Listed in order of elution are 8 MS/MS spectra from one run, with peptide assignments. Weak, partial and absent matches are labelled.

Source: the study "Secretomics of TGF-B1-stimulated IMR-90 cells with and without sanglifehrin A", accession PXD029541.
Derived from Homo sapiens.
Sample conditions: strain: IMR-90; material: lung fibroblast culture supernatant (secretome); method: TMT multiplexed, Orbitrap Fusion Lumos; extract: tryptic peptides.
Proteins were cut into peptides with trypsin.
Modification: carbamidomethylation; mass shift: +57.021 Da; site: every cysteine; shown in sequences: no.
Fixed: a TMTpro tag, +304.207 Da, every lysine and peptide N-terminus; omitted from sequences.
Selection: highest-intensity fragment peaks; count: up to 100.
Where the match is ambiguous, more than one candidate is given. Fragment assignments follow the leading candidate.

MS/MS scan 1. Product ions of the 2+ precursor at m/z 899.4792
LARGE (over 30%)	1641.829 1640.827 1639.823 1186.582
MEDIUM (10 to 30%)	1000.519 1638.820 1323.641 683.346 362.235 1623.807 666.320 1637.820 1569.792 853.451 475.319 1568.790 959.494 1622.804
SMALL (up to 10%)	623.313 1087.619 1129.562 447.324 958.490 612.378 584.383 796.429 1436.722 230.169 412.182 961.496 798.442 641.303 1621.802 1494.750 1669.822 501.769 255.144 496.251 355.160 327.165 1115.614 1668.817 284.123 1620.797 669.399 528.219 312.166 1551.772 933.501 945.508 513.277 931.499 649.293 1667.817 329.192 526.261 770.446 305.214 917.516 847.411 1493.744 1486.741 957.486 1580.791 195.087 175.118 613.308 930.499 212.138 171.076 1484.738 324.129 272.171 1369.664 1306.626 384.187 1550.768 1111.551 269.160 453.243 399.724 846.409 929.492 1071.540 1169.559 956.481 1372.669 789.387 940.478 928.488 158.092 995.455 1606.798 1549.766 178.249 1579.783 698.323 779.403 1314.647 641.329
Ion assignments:
  175.118 y1 +R
  272.171 y2 +P
  329.192 y3 +G
  513.277 y5 +P(+15.99)A
  683.346 y7 +P(+15.99)G
  796.429 y8 +L
  853.451 y9 +G
  1000.519 y10 +F
  1129.562 y11 +E
  1186.582 y12 +G
  1323.641 y13 +H
  1436.722 y14 +L
  362.235 b1 +G
  475.319 b2 +L
  612.378 b3 +H
  669.399 b4 +G
  798.442 b5 +E
  945.508 b6 +F
  501.769 b7++ +G
  1115.614 b8 +L
  158.092 y1-NH3
  255.144 y2-NH3
  312.166 y3-NH3
  496.251 y5-NH3
  666.320 y7-NH3
  779.403 y8-NH3
  1111.551 y11-H2O
  1169.559 y12-NH3
  1306.626 y13-NH3
  447.324 a2
  584.383 a3
  770.446 a5
  917.516 a6
  1087.619 a8
  284.123 internal P(+15.99)GP(+15.99)
  324.129 internal HGE
  355.160 internal P(+15.99)GP(+15.99)A
  412.182 internal P(+15.99)GP(+15.99)AG
  305.214 cleaved tag
Interpretation: GLHGEFGLP(+15.99)GP(+15.99)AGPR
ID confidence: moderate

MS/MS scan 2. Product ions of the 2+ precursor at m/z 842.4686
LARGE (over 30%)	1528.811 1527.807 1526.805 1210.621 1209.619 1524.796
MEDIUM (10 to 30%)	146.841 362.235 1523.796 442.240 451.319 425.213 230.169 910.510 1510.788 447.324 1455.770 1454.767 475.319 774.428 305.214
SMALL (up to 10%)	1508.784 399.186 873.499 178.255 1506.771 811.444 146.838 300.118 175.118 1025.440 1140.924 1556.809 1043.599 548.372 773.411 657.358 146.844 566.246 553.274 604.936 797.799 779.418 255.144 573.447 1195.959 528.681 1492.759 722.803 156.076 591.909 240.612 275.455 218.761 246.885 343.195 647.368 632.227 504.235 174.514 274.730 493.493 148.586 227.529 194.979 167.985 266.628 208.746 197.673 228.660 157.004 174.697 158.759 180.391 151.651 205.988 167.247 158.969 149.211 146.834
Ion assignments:
  175.118 y1 +R
  442.240 y4 +P(+15.99)GP
  811.444 y8
  910.510 y9 +V
  1209.619 y12 +P(+15.99)GE
  362.235 b1 +G
  475.319 b2 +L
  774.428 b5 +P(+15.99)GE
  873.499 b6 +V
  1043.599 b8 +LG
  255.144 y2-NH3
  425.213 y4-NH3
  553.274 y5-NH3
  447.324 a2
  300.118 internal P(+15.99)GE
  399.186 internal P(+15.99)GEV
  305.214 cleaved tag
  1210.621 y12 iso1
Interpretation: GLP(+15.99)GEVLGAQP(+15.99)GPR
ID confidence: moderate

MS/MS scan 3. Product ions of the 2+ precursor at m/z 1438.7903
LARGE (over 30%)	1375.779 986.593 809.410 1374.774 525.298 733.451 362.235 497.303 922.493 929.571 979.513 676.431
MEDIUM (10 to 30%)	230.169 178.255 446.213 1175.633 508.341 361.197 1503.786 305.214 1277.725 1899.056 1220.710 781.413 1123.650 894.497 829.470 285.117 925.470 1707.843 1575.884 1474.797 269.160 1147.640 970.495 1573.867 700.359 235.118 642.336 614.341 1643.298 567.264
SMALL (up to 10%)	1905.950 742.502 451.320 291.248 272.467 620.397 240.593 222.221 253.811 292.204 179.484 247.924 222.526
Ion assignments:
  451.320 y1 +K
  508.341 y2 +G
  676.431 y4 +PA
  733.451 y5 +G
  929.571 y7 +PV
  986.593 y8 +G
  1123.650 y9 +H
  1220.710 y10 +P
  1277.725 y11 +G
  1374.774 y12 +P
  1573.867 y15 +AGA
  362.235 b1 +G
  525.298 b2 +Y
  809.410 b5 +P(+15.99)GN
  922.493 b6 +I
  979.513 b7 +G
  1175.633 b9 +PV
  497.303 a2
  781.413 a5
  894.497 a6
  1147.640 a9
  235.118 internal PH
  285.117 internal P(+15.99)GN
  446.213 internal PGPHG
  305.214 cleaved tag
  1375.779 y12 iso1
Interpretation: GYP(+15.99)GNIGPVGAAGAPGPHGPVGPAGK
ID confidence: moderate

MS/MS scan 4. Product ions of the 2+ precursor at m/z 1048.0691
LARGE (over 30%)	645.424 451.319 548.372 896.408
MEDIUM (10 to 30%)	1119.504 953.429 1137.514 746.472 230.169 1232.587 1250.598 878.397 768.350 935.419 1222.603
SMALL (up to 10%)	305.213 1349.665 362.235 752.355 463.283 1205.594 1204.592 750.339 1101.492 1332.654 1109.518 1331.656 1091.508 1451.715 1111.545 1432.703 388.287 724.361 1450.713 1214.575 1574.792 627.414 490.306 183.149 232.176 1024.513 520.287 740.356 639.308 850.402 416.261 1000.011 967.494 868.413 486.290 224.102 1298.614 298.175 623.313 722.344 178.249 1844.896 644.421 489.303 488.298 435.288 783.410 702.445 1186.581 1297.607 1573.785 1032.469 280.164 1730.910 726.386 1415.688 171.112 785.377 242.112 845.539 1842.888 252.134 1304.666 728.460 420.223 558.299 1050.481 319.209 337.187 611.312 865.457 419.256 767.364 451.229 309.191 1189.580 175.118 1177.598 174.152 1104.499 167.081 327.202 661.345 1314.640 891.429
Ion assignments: nothing assigned
Interpretation: unknown

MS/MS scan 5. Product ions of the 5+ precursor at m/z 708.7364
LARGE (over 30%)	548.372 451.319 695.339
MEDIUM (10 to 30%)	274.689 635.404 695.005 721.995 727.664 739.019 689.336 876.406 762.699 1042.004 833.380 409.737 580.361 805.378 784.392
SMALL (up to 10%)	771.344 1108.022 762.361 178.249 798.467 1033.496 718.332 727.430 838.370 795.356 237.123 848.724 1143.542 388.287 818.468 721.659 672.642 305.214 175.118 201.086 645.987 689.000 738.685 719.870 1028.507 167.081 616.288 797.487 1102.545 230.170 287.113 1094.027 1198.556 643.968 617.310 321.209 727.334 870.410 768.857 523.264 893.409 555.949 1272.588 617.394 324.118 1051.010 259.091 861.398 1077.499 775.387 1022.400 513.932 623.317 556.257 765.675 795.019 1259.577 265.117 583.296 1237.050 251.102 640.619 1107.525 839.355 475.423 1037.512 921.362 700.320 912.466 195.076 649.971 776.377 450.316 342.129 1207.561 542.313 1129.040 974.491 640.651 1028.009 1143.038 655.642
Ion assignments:
  451.319 y1 +K
  548.372 y2 +P
  274.689 y2++
  635.404 y3 +S
  798.467 y4 +Y
  818.468 b4
  409.737 b4++
  768.857 b9++
  833.380 b10++ +E
  655.642 b13+++ +PTT
  727.664 b15+++ +SE
  771.344 b16+++ +M
  795.019 b17+++ +A
  617.394 y3-H2O
  695.339 b8-H2O++
  719.870 b9-H3PO4++
  784.392 b10-H3PO4++
  1042.004 b15-H3PO4++
  1107.525 b16-H3PO4++
  1143.038 b17-H3PO4++
  1207.561 b18-H3PO4++
  201.086 internal AE
  237.123 internal TY-CO
  251.102 internal YS
  259.091 internal EE
  265.117 internal TY
  305.214 cleaved tag
  795.356 b17+++ iso1
  1108.022 b16-H3PO4++ iso1
  1143.542 b17-H3PO4++ iso1
Interpretation: IERDS(+79.97)REHEEPTTSEMAEETYSPK
ID confidence: moderate

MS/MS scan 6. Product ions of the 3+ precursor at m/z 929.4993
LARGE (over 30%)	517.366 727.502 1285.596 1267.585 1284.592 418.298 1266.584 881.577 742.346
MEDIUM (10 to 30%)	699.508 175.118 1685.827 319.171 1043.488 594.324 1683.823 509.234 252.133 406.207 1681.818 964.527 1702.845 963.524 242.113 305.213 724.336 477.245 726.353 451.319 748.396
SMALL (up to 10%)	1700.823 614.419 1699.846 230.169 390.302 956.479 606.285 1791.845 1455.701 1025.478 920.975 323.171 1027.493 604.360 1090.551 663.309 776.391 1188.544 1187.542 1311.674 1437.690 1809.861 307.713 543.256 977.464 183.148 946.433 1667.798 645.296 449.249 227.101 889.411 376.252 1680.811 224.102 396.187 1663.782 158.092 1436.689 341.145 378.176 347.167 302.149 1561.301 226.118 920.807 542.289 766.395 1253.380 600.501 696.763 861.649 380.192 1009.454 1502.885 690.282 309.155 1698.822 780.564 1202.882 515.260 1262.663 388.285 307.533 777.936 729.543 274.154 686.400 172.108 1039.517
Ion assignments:
  175.118 y1 +R
  347.167 y3 +GD
  645.296 y6 +GP(+15.99)Q
  742.346 y7 +P
  889.411 y8 +F
  946.433 y9 +G
  1043.488 y10 +P
  1187.542 y12 +GS
  1284.592 y13 +P
  418.298 b1 +I
  517.366 b2 +V
  614.419 b3 +P
  727.502 b4 +L
  881.577 b6 +PG
  1502.885 b13
  158.092 y1-NH3
  724.336 y7-H2O
  1025.478 y10-H2O
  1266.584 y13-H2O
  1436.689 y15-H2O
  390.302 a1
  699.508 a4
  226.118 internal PGA
  242.113 internal P(+15.99)Q
  252.133 internal PGP
  302.149 internal PGF
  309.155 internal GPPG
  323.171 internal PPGA
  396.187 internal PGP(+15.99)Q
  406.207 internal PGPPG
  477.245 internal PGPPGA
  509.234 internal PPGAEG
  543.256 internal PGSPGF
  305.213 cleaved tag
  1188.544 y12 iso1
  1267.585 y13-H2O iso1
  1285.596 y13 iso1
  1437.690 y15-H2O iso1
Interpretation: IVPLPGPPGAEGLPGSPGFPGP(+15.99)QGDR
ID confidence: weak
Close rivals: IVPLPGPPGAEGLPGSPGFP(+15.99)GPQGDR (very weak)

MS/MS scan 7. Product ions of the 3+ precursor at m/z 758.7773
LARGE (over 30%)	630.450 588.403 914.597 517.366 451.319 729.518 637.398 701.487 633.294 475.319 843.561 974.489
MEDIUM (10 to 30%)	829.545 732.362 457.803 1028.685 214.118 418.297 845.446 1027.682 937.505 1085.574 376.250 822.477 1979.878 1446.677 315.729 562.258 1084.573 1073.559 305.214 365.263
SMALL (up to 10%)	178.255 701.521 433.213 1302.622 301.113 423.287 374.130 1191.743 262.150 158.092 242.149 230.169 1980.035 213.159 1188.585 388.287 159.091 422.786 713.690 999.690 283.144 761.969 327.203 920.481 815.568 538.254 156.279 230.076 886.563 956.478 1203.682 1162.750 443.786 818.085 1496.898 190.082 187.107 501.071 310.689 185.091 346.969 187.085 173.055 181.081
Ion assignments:
  451.319 y1 +K
  637.398 y2 +W
  822.477 y4 +GQ
  937.505 y5 +N(+0.98)
  1084.573 y6 +F
  418.297 b1 +L
  517.366 b2 +V
  630.450 b3 +L
  729.518 b4 +V
  843.561 b5 +N
  914.597 b6 +A
  1027.682 b7 +L
  310.689 y2-NH3++
  920.481 y5-NH3
  701.521 a4
  815.568 a5
  999.690 a7
  173.055 internal N(+0.98)G
  213.159 internal VL
  214.118 internal VN
  301.113 internal N(+0.98)GQ
  327.203 internal LVN
  159.091 imm(W)
  305.214 cleaved tag
  1028.685 b7 iso1
Interpretation: LVLVNALYFN(+0.98)GQWK
ID confidence: strong
Protein: Plasminogen activator inhibitor 1 (SERPINE1, P05121) | Order not fixed by the main ion series: G11-Q12

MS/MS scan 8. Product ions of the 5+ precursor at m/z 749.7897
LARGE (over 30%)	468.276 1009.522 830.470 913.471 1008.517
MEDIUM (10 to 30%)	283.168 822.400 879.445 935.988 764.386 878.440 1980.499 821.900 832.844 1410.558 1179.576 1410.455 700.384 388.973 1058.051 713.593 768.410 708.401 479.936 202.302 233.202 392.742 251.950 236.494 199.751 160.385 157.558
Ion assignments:
  700.384 y6
  764.386 y14++
  821.900 y15++ +D
  878.440 y16++ +I
  1008.517 y18++ +FL
  1058.051 y19++ +V
  468.276 b1 +Y
  830.470 b5
  822.400 y15++ iso1
Interpretation: YPPPAVESDAADIVFLIDSSEGVRPDGFAHIR
ID confidence: strong
Protein: Collagen alpha-3(VI) chain (COL6A3, P12111) | Order not fixed by the main ion series: P2-A5, V6-I13, F15-L16, S19-D26, G27-R32